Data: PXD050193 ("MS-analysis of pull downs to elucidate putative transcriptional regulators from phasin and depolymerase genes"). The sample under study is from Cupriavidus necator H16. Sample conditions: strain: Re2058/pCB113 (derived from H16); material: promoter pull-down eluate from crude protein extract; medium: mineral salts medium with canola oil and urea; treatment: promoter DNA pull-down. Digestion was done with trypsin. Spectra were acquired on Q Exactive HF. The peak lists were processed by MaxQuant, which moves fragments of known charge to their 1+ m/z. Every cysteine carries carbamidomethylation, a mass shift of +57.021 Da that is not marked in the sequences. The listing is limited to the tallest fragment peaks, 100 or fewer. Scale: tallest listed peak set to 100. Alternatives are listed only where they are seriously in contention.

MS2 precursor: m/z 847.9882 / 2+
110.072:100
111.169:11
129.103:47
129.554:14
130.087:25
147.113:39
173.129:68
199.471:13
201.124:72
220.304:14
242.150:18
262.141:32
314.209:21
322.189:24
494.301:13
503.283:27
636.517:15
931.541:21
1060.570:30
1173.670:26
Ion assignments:
y1 +K	147.11
y2 +N[+0.9840]	262.14
y5 +GAL	503.28
y9	931.54
y10 +E	1060.57
y11 +L	1173.67
b2 +TV	201.12
b3 +L	314.21
y1-H2O	129.10
y1-NH3	130.09
a2	173.13
internal IGA	242.15
internal LAH	322.19
imm H	110.07
First choice: TVLAHLETTIIGALN[+0.9840]K
How sure: confident, 99%
Not ruled out: -
Backbone bonds with an ion: 8 of 15
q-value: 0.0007
Protein match: DNA-binding protein (H16_B1248, Q0K1T6)
Protein positions: 77-92
Order taken from the database: T1-V2, A4-H5, T8-I11, G12-L14